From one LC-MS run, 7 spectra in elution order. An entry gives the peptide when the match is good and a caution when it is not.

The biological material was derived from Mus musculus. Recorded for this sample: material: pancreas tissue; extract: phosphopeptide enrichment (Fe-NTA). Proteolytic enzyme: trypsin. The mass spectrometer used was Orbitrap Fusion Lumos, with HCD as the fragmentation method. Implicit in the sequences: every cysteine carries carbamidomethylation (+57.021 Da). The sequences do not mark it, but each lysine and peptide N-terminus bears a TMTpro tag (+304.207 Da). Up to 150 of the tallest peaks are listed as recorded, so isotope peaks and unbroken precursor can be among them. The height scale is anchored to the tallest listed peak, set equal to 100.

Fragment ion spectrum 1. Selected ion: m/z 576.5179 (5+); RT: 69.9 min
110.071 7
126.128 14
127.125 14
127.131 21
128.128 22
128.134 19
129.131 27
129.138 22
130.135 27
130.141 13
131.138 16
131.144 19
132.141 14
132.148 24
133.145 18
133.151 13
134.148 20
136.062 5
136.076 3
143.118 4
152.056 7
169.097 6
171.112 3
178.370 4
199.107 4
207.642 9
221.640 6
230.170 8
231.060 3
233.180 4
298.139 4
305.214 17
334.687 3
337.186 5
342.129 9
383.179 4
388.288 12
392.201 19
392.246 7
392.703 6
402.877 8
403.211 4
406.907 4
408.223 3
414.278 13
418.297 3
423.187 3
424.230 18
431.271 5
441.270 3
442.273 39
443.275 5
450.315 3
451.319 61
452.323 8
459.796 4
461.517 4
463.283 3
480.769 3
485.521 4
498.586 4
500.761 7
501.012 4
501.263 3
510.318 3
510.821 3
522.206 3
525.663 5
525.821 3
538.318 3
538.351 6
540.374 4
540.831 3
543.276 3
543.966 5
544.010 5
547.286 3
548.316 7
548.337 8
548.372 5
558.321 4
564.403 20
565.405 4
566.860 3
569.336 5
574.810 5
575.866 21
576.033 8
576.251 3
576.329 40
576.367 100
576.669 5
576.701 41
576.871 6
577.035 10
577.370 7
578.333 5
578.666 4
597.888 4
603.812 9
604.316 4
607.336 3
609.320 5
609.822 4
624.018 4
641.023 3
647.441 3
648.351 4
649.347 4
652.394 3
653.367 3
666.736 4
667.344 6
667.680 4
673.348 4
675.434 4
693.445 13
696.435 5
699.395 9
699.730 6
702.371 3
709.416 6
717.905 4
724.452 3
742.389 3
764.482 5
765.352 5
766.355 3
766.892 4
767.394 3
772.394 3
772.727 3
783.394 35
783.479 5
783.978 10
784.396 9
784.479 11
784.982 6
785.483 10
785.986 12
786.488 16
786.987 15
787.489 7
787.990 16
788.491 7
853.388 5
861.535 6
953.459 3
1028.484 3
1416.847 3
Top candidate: HPEDPRTS[Phospho]PPKSPAELK
Confidence in the match: probable
Bond coverage: 9 of 16
Order taken from the database: P2-E3, P5-S8, P9-S12
Marked peaks:
imm(H)	110.071
reporter ion	126.128
reporter ion	127.125
reporter ion	127.131
reporter ion	128.128
reporter ion	128.134
reporter ion	129.131
reporter ion	129.138
reporter ion	130.135
reporter ion	130.141
reporter ion	131.138
reporter ion	131.144
reporter ion	132.141
reporter ion	132.148
reporter ion	133.145
reporter ion	133.151
reporter ion	134.148
PA internal	169.097
b1^2	221.640
PAE internal	298.139
whole tag	305.214
b3^2	334.687
PED internal	342.129
b4^2	392.201
b4^2+i	392.703
a1	414.278
y5^2	431.271
b1	442.273
b1+i	443.275
y1	451.319
y1+i	452.323
PRTS[Phospho] internal	522.206
y9^3	525.663
y2	564.403
y2+i	565.405
b8-98^2	603.812
b8-98^2+i	604.316
b12^3	673.348
y3-18	675.434
y3	693.445
y13^3	699.395
y13^3+i	699.730
y4	764.482
b15^3	772.394
b15^3+i	772.727
b4	783.394
b4+i	784.396
PKSPA internal	785.483
y9^2	787.990
y9^2+i	788.491
y5	861.535

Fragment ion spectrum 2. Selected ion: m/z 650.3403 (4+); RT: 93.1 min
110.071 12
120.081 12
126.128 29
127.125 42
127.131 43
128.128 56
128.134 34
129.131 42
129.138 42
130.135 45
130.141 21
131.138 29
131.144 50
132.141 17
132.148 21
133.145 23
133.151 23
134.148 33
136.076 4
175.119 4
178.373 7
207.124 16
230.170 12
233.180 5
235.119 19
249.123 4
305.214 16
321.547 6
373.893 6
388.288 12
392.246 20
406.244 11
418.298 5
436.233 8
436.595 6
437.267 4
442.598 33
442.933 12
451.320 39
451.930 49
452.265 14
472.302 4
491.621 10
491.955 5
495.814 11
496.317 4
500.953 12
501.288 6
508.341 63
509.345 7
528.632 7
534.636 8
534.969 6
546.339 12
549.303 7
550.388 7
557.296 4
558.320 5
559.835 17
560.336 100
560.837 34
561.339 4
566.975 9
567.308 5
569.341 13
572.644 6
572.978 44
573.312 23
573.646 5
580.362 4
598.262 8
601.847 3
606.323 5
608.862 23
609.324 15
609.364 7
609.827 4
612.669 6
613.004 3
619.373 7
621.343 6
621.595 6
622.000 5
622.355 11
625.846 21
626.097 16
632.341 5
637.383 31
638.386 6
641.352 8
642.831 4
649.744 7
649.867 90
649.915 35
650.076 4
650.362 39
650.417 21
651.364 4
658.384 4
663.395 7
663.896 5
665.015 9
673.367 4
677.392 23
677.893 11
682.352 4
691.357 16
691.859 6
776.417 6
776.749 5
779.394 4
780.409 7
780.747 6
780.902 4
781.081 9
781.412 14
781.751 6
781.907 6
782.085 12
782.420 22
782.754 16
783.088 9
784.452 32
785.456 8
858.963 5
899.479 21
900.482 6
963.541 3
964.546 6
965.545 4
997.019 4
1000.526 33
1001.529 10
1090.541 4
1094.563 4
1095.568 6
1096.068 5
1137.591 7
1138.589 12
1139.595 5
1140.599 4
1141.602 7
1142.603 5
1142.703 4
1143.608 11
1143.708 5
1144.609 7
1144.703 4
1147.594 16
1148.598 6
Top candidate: SPS[Phospho]KEPHFTDFEGK
Confidence in the match: probable
Lower-ranked matches: S[Phospho]PSKEPHFTDFEGK (outside chance)
The peaks do not settle the modification site.
Bond coverage: 10 of 13
Order taken from the database: P2-E5
Marked peaks (first sequence):
imm(H)	110.071
imm(F)	120.081
reporter ion	126.128
reporter ion	127.125
reporter ion	127.131
reporter ion	128.128
reporter ion	128.134
reporter ion	129.131
reporter ion	129.138
reporter ion	130.135
reporter ion	130.141
reporter ion	131.138
reporter ion	131.144
reporter ion	132.141
reporter ion	132.148
reporter ion	133.145
reporter ion	133.151
reporter ion	134.148
PH-28 internal	207.124
PH internal	235.119
FT internal	249.123
whole tag	305.214
b1	392.246
y1	451.320
b4-98^2	495.814
b4-98^2+i	496.317
y2	508.341
y2+i	509.345
b3-98	558.320
b5-98^2	560.336
b5-98^2+i	560.837
b5-98^2+2i	561.339
PHFTD internal	598.262
b6-98^2	608.862
b5^2	609.324
b6-98^2+i	609.364
b5^2+i	609.827
y3-18	619.373
prec-98^4	625.846
prec-98^4+i	626.097
y3	637.383
y3+i	638.386
y8^2	642.831
b7-98^2	677.392
b7-98^2+i	677.893
y9-18^2	682.352
y9^2	691.357
y9^2+i	691.859
y4	784.452
y4+i	785.456
b10-98^2	858.963
y5	899.479
y5+i	900.482
b12-98^2	997.019
y6	1000.526
y6+i	1001.529
y7	1147.594
y7+i	1148.598

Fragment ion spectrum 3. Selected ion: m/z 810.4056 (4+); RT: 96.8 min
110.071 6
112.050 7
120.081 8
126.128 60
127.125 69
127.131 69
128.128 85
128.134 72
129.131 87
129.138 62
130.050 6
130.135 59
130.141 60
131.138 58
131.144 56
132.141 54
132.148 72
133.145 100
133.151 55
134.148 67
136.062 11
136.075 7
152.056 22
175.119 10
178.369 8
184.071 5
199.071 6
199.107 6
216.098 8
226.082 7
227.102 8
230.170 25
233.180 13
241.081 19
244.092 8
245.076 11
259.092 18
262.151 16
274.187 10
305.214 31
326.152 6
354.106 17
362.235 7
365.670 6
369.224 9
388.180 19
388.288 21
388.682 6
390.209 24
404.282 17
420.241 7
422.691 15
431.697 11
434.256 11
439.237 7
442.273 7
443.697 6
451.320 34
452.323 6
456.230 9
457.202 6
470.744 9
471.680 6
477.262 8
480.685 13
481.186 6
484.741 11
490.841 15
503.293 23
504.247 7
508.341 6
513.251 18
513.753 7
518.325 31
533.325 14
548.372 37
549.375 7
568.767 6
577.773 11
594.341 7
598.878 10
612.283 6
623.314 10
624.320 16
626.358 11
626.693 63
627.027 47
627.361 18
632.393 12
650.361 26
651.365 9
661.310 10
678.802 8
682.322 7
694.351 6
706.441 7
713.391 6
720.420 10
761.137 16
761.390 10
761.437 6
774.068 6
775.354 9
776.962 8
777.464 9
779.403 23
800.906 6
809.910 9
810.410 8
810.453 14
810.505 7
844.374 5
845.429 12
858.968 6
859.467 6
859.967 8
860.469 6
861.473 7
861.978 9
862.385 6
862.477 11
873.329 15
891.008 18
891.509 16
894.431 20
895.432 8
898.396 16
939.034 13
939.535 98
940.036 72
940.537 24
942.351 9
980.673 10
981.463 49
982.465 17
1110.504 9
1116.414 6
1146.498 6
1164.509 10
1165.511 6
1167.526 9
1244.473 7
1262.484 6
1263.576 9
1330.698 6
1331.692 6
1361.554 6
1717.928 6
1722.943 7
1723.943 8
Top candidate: GDS[Phospho]DNSSSQVPPMLQDTDKPK
Confidence in the match: secure
Bond coverage: 12 of 20
Order taken from the database: S3-N5, S6-Q9, P12-M13, Q15-D16, T17-D18
Marked peaks:
reporter ion	126.128
reporter ion	127.125
reporter ion	127.131
reporter ion	128.128
reporter ion	128.134
reporter ion	129.131
reporter ion	129.138
reporter ion	130.135
reporter ion	130.141
reporter ion	131.138
reporter ion	131.144
reporter ion	132.141
reporter ion	132.148
reporter ion	133.145
reporter ion	133.151
reporter ion	134.148
whole tag	305.214
PPM internal	326.152
b1	362.235
PPML internal	439.237
y1	451.320
y1+i	452.323
b2	477.262
y3^2	490.841
y2	548.372
y2+i	549.375
y10^3	594.341
y5^2	598.878
y11^3	626.693
y11^3+i	627.027
y11^3+2i	627.361
b4-98	661.310
PPMLQD internal	682.322
y7^2	720.420
b5-98	775.354
y8^2	776.962
y8^2+i	777.464
prec^4	810.410
b6-98	862.385
b5	873.329
y10^2	891.008
y10^2+i	891.509
y11^2	939.535
y11^2+i	940.036
y11^2+2i	940.537
b6-18	942.351
y3	980.673
b8-18	1116.414
b9-98	1164.509
b9-98+i	1165.511
b9-18	1244.473
b9	1262.484
b10-98	1263.576
b10	1361.554

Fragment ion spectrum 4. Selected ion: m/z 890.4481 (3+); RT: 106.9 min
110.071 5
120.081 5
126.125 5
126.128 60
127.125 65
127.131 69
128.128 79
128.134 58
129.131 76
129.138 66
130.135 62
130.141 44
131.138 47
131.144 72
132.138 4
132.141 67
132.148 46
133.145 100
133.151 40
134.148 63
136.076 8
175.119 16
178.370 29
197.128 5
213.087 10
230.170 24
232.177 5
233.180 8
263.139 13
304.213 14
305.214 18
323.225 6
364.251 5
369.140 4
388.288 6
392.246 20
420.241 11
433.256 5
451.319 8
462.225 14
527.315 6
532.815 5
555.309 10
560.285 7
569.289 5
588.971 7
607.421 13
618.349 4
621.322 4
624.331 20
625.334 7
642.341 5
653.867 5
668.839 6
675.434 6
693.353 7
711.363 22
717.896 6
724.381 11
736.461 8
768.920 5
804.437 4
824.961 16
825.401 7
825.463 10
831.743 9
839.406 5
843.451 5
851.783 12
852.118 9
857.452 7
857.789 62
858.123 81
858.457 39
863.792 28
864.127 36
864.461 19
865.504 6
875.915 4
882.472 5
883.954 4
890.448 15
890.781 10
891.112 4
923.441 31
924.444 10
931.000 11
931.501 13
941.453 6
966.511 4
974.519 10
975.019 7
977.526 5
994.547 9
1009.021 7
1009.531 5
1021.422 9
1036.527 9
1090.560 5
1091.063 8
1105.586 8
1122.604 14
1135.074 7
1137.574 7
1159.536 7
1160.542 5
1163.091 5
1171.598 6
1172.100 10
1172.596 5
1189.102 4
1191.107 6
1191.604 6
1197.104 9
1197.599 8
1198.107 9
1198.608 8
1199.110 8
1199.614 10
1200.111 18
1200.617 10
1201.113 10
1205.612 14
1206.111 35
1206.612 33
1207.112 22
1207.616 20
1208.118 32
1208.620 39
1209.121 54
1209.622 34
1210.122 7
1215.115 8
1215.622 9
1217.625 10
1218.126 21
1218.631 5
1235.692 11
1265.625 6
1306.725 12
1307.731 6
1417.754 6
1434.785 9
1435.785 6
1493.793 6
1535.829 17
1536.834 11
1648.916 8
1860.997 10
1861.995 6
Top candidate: SYSS[Phospho]PDITQALQEEEKR
Confidence in the match: probable
Bond coverage: 16 of 16
Order taken from the database: none
Marked peaks:
reporter ion	126.125
reporter ion	126.128
reporter ion	127.125
reporter ion	127.131
reporter ion	128.128
reporter ion	128.134
reporter ion	129.131
reporter ion	129.138
reporter ion	130.135
reporter ion	130.141
reporter ion	131.138
reporter ion	131.144
reporter ion	132.138
reporter ion	132.141
reporter ion	132.148
reporter ion	133.145
reporter ion	133.151
reporter ion	134.148
imm(Y)	136.076
y1	175.119
PD internal	213.087
y2^2	304.213
whole tag	305.214
a1	364.251
b1	392.246
y4^2	433.256
a2	527.315
b2	555.309
y2	607.421
y7^2	618.349
b3-18	624.331
b3-18+i	625.334
b3	642.341
y8^2	653.867
b4-98	711.363
y9^2	717.896
y3	736.461
y11^2	824.961
y11^2+i	825.463
prec-98^3	857.789
prec-98^3+i	858.123
prec-98^3+2i	858.457
y4	865.504
y12^2	882.472
prec^3	890.448
prec^3+i	890.781
prec^3+2i	891.112
b6-98	923.441
b6-98+i	924.444
y13^2	931.000
y13^2+i	931.501
y5-17	977.526
y5	994.547
y15-98^2	1009.021
y15-98^2+i	1009.531
b6	1021.422
b7-98	1036.527
y16-98^2	1090.560
y16-98^2+i	1091.063
y6-17	1105.586
y6	1122.604
b8-98	1137.574
y7	1235.692
b9-98	1265.625
y8	1306.725
y8+i	1307.731
y9-17	1417.754
y9	1434.785
y9+i	1435.785
y10	1535.829
y10+i	1536.834
y11	1648.916
y13	1860.997
y13+i	1861.995

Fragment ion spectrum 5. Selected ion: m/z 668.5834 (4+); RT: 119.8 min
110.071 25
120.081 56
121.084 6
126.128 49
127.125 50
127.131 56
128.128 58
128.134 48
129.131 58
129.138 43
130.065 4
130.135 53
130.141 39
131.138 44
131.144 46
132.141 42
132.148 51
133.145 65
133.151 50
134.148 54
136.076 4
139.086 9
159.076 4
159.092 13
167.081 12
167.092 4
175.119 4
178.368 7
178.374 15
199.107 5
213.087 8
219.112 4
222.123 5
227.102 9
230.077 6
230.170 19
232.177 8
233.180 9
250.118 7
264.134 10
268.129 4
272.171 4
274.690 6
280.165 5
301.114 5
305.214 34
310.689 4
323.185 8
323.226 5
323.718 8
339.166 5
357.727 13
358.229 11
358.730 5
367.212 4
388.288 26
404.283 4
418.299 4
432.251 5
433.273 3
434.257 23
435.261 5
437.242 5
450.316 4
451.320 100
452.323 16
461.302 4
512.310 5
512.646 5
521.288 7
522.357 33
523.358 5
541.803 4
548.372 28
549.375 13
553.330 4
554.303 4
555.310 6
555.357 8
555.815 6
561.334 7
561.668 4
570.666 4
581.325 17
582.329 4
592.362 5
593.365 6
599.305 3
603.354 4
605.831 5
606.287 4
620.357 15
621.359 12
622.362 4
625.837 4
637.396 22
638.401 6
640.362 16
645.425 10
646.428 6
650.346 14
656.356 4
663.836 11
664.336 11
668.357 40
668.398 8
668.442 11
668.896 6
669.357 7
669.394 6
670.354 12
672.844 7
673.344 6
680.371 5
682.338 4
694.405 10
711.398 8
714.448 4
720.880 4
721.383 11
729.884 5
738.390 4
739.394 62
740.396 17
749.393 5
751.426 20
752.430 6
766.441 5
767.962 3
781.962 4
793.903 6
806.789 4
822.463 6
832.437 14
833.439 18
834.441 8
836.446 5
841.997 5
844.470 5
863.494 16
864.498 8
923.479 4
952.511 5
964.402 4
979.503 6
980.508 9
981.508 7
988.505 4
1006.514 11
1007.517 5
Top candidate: EFSAPST[Phospho]PTGTLEFAGGDAK
Confidence in the match: favoured
Lower-ranked matches: EFSAPSTPTGT[Phospho]LEFAGGDAK (outside chance); EFSAPSTPT[Phospho]GTLEFAGGDAK (outside chance)
The peaks do not settle the modification site.
Marked peaks (first sequence):
imm(F)	120.081
imm(F)+i	121.084
reporter ion	126.128
reporter ion	127.125
reporter ion	127.131
reporter ion	128.128
reporter ion	128.134
reporter ion	129.131
reporter ion	129.138
reporter ion	130.135
reporter ion	130.141
reporter ion	131.138
reporter ion	131.144
reporter ion	132.141
reporter ion	132.148
reporter ion	133.145
reporter ion	133.151
reporter ion	134.148
SA internal	159.076
PT internal	199.107
FA internal	219.112
GGD internal	230.077
AGGD internal	301.114
whole tag	305.214
y5-18^2	367.212
b1	434.257
b1+i	435.261
y1	451.320
y1+i	452.323
y2	522.357
y2+i	523.358
a2	553.330
b2	581.325
b2+i	582.329
PTGTLE internal	599.305
y3-17	620.357
y3-17+i	621.359
y3-17+2i	622.362
a3	640.362
b3-18	650.346
y4	694.405
a4	711.398
b4-18	721.383
b4	739.394
b4+i	740.396
y5	751.426
y5+i	752.430
y6	822.463
b5	836.446
b6	923.479
y7-17	952.511
b7-98	1006.514
b7-98+i	1007.517

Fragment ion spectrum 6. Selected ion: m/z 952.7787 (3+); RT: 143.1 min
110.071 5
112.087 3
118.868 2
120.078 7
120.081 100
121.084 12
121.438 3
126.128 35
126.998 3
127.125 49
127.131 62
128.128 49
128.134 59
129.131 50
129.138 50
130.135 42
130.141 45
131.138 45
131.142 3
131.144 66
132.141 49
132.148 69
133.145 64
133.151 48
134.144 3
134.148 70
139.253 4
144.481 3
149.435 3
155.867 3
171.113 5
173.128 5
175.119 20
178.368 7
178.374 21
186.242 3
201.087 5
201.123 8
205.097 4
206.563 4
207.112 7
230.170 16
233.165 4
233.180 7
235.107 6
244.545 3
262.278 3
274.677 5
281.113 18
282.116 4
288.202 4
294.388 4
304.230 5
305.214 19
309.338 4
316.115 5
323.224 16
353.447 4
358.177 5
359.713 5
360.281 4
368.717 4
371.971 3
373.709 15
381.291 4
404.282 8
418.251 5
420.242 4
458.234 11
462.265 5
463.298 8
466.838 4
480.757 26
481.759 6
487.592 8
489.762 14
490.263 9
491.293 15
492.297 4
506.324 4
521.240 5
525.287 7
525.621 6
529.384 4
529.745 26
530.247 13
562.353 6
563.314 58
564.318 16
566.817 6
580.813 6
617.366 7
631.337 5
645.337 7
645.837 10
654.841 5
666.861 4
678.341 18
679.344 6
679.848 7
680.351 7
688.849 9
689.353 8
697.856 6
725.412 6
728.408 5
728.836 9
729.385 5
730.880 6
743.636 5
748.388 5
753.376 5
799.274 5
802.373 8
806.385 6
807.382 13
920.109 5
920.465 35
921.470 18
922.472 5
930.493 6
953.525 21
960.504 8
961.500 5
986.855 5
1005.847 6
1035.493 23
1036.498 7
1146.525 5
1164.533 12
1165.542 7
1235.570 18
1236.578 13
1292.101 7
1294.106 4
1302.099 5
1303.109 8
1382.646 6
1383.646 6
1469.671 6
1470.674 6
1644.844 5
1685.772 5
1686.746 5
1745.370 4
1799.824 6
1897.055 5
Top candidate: SRS[Phospho]EVDLSESFAEDLEDTSSIR
Confidence in the match: favoured
Lower-ranked matches: S[Phospho]RSEVDLSESFAEDLEDTSSIR (outside chance)
The peaks do not settle the modification site.
Marked peaks (first sequence):
imm(R-17)	112.087
imm(F)	120.081
imm(F)+i	121.084
reporter ion	126.128
reporter ion	127.125
reporter ion	127.131
reporter ion	128.128
reporter ion	128.134
reporter ion	129.131
reporter ion	129.138
reporter ion	130.135
reporter ion	130.141
reporter ion	131.138
reporter ion	131.142
reporter ion	131.144
reporter ion	132.141
reporter ion	132.148
reporter ion	133.145
reporter ion	133.151
reporter ion	134.144
reporter ion	134.148
LS-28 internal	173.128
y1	175.119
AE internal	201.087
LS internal	201.123
SF-28 internal	207.112
SF internal	235.107
b2^2	274.677
y2	288.202
whole tag	305.214
AED internal	316.115
b3^2	358.177
b4-98^2	373.709
y4	462.265
b6-98^2	480.757
b6^2	529.745
b6^2+i	530.247
y5	563.314
y5+i	564.318
b8-98^2	580.813
b3-98	617.366
b9-98^2	645.337
b9-98^2+i	645.837
y6	678.341
y6+i	679.344
b10-98^2	688.849
b10-98^2+i	689.353
b10-18^2	728.836
b11-18^2	802.373
y7	807.382
prec-98^3	920.109
y8	920.465
y8+i	921.470
y8+2i	922.472
b6-98	960.504
b6-98+i	961.500
y9	1035.493
y9+i	1036.498
y10-18	1146.525
y10	1164.533
y10+i	1165.542
y11	1235.570
y11+i	1236.578
y12	1382.646
y12+i	1383.646
y13	1469.671
y13+i	1470.674

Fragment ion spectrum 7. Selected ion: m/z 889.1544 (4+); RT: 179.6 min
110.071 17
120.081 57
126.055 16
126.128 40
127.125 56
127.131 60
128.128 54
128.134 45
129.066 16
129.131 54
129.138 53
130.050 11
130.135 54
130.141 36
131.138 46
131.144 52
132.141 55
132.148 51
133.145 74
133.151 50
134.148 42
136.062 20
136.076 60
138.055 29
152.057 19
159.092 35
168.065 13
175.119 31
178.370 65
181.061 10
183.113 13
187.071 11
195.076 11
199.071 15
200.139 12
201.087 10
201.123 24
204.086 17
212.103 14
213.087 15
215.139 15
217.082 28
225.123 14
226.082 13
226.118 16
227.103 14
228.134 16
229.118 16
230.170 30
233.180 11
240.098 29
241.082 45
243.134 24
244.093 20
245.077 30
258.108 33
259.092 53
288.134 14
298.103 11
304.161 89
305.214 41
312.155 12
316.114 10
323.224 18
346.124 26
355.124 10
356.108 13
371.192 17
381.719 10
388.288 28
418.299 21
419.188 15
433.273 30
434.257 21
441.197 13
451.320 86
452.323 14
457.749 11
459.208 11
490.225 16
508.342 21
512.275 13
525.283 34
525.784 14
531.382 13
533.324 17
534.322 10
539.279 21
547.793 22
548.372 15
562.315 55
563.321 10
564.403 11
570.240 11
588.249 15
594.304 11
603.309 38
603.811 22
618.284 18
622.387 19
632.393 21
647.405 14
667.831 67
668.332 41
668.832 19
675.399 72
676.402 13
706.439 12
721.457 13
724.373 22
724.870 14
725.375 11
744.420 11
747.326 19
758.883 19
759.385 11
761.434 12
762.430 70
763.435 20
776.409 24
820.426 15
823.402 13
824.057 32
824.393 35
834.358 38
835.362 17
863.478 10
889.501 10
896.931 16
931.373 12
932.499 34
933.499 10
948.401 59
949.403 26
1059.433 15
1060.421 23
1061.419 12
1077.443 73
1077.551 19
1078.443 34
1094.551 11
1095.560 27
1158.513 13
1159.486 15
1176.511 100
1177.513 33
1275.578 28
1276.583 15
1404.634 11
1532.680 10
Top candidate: QELST[Phospho]SYQELSEELEQVVENSEQADER
Confidence in the match: uncertain
Lower-ranked matches: QELSTS[Phospho]YQELSEELEQVVENSEQADER (uncertain); QELSTSYQELS[Phospho]EELEQVVENSEQADER (outside chance)
The peaks do not settle the modification site.
Marked peaks (first sequence):
reporter ion	126.128
reporter ion	127.125
reporter ion	127.131
reporter ion	128.128
reporter ion	128.134
reporter ion	129.131
reporter ion	129.138
reporter ion	130.135
reporter ion	130.141
reporter ion	131.138
reporter ion	131.144
reporter ion	132.141
reporter ion	132.148
reporter ion	133.145
reporter ion	133.151
reporter ion	134.148
imm(Y)	136.076
y1	175.119
ADE-18 internal	298.103
y2	304.161
whole tag	305.214
ADE internal	316.114
SEE internal	346.124
QEL internal	371.192
y3	419.188
b1	433.273
ELSE internal	459.208
y4	490.225
b2	562.315
b2+i	563.321
y5	618.284
a3	647.405
b3	675.399
b3+i	676.402
b4-18	744.420
y6	747.326
b4	762.430
b4+i	763.435
y7	834.358
y7+i	835.362
y8-17	931.373
b6-98	932.499
b6-98+i	933.499
y8	948.401
y8+i	949.403
y9-18	1059.433
y9-17	1060.421
y9-17+i	1061.419
y9	1077.443
y9+i	1078.443
b7-98	1095.560
y10-17	1159.486
y10	1176.511
y10+i	1177.513
y11	1275.578
y11+i	1276.583
y13	1532.680